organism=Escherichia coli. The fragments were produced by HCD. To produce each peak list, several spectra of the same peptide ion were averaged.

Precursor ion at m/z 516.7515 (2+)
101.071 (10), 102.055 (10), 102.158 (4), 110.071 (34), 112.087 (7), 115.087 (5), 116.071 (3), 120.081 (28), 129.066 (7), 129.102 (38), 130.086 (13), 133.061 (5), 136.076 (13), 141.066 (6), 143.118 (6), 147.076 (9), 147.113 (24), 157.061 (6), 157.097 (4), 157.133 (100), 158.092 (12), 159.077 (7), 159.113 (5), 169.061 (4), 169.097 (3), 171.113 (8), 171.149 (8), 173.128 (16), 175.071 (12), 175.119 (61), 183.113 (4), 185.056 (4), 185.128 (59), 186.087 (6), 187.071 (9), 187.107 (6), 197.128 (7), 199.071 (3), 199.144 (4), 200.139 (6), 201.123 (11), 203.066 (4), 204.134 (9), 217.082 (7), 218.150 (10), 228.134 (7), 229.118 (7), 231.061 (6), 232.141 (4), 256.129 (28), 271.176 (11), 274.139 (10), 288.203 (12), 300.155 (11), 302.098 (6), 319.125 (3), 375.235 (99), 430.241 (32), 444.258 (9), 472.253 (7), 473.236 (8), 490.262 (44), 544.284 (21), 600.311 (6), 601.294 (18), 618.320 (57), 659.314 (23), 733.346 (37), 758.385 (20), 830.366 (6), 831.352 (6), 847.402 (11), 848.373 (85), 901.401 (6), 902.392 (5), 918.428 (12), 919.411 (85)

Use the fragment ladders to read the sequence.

The 2+ precursor ion, m/z 516.7515, has neutral mass 1031.488 Da.

y ions, from the C-terminus, starting at water plus a proton (19.018):
y1 175.119: +156.101 = R
y2 288.203: +113.084 = L/I
y3 375.235: +87.032 = S
y4 490.262: +115.027 = maybe D
y5 618.320: +128.058 = Q
y6 733.346: +115.026 = D
y7 848.373: +115.027 = D
y8 919.411: +71.038 = A
Mass difference, last y ion to MH+: 113.08 = L/I

b ions in order from the N-terminus, measured from a proton (1.007):
b2 185.128: +184.121 = a gap that fits A + L/I (order open)
b3 300.155: +115.027 = D

Sequence with mass gaps: LADDQ[115.027]SLR. Any L could be I.

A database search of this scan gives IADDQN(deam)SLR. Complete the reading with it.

115.027: N(deam), 115.027 by calculation
The whole peptide comes to 1031.488 Da, against 1031.488 measured.

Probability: 0.99
Fragment ions:
y(1) 175.119
y(2) 288.203
y(3) 375.235
y(4) 490.262
y(5) 618.320
y(6) 733.346
y(7) 848.373
y(8) 919.411
b(2) 185.128
b(3) 300.155
y(1)-17 158.092
y(2)-17 271.176
y(4)-18 472.253
y(4)-17 473.236
y(5)-18 600.311
y(5)-17 601.294
y(7)-18 830.366
y(7)-17 831.352
y(8)-18 901.401
y(8)-17 902.392
a(2) 157.133
AD-28 internal 159.077
SL-28 internal 173.128
N(deam)S-28 internal 175.071
SL-18 internal 183.113
N(deam)S-18 internal 185.056
AD internal 187.071
SL internal 201.123
N(deam)S internal 203.066
DD internal 231.061
ADD internal 302.098
imm. Q 101.071
imm. R-17 112.087